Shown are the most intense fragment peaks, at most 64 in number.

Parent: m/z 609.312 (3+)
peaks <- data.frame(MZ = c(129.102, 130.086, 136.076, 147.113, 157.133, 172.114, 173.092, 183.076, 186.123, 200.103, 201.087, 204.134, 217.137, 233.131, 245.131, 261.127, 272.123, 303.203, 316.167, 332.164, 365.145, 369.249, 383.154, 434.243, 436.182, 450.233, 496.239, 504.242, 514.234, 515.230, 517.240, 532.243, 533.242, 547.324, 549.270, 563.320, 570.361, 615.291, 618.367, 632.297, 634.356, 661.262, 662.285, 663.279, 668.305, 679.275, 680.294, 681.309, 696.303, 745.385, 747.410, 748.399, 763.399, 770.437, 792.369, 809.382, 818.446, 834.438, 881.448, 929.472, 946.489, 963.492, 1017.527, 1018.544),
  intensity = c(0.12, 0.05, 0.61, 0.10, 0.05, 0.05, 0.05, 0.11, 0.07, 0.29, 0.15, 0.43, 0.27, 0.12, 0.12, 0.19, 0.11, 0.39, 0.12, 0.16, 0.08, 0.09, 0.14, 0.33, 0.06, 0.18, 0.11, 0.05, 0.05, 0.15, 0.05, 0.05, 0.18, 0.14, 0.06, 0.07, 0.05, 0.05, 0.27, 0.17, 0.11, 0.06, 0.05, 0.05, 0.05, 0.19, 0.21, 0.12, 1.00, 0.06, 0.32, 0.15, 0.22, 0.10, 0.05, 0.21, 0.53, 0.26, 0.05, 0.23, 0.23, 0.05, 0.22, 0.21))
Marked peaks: 129.102 is y(1)-H2O+; 130.086 is y(1)-NH3+; 136.076 is imm Y; 147.113 is y(1)+; 173.092 is internal AE-CO; 183.076 is internal AE-H2O; 186.123 is y(2)-H2O+; 200.103 is internal AQ; 201.087 is internal AE; 204.134 is y(2)+; 217.137 is internal LM-CO; 233.131 is a(2)+; 245.131 is internal LM; 261.127 is b(2)+; 272.123 is internal AEA; 303.203 is y(3)+; 316.167 is internal ALM; 332.164 is b(3)+; 365.145 is internal SNY; 434.243 is y(4)+; 436.182 is internal ASNY; 515.230 is b(5)-H2O+; 533.242 is b(5)+; 547.324 is y(5)+; 618.367 is y(6)+; 668.305 is a(6)+; 679.275 is b(6)-NH3+; 696.303 is b(6)+; 745.385 is b(7)-CH4SO+; 747.410 is y(7)+; 792.369 is b(7)-NH3+; 809.382 is b(7)+; 818.446 is y(8)+; 929.472 is y(9)-NH3+; 946.489 is y(9)+; 1017.527 is y(10)+
Leading candidate: M(ox)LASNYLAQAEALMVGK [very high, 99%]
PTMs: oxidation on M1
Elemental formula: C79H132N20O25S2
Theoretical neutral mass: 1824.9114 Da
Taxon: Sordaria macrospora
Neutral mass: 1824.914 Da
Order not fixed by the main ion series: M1-L2, S4-N5

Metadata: In terms of species, the sample is from Sordaria macrospora. The sample: strain: R19027 (wild type); genotype: wild type; genome: PRJNA391581; material: mycelium; time: 7 days; medium: BMM liquid medium; method: trypsin digestion, pH 8. The digest was prepared with trypsin.